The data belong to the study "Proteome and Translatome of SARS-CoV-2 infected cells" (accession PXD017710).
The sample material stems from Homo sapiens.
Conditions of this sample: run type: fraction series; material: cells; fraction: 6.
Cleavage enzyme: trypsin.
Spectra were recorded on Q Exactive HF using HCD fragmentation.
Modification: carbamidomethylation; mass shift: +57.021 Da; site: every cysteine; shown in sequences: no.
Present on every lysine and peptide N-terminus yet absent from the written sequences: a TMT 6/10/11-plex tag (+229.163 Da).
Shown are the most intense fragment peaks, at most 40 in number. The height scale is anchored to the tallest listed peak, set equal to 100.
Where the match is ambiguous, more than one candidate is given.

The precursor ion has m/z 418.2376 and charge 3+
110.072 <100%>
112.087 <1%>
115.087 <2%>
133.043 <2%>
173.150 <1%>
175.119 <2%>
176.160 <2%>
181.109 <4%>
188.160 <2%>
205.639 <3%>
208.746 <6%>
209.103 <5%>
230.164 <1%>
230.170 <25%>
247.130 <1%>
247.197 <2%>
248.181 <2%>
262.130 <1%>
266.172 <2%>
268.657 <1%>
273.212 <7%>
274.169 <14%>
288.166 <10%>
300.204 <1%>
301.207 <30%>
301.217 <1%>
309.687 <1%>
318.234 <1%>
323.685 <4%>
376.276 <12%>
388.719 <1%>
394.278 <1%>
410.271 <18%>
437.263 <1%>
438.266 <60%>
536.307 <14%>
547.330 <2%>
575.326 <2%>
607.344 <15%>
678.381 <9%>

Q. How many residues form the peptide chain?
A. Its length is 7 residues.

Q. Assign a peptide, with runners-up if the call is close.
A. AHHAACK
Probability: 99%

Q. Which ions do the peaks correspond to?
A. H immonium (110.07) | b2 (438.27) | b1 (301.21) | whole tag (230.17) | a2 (410.27) | y3 (607.34) | y2 (536.31) | y1 (376.28) | b3^2 (288.17) | y4 (678.38) | a1 (273.21) | int HA (209.10) | int HA-CO (181.11) | b4^2 (323.69) | C(cam) immonium (133.04) | b3 (575.33) | a3 (547.33) | y2^2 (268.66)

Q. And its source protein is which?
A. Protein kinase C and casein kinase substrate in neurons protein 2 (PACSIN2, Q9UNF0), residues 158 to 164.

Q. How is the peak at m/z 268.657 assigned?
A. The peak at m/z 268.657 comes from y2^2, that is, the last 2 residues (CK), charge 2+.

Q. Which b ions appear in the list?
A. b1, b2, b3 and b4.

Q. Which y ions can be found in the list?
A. y1, y2, y3 and y4.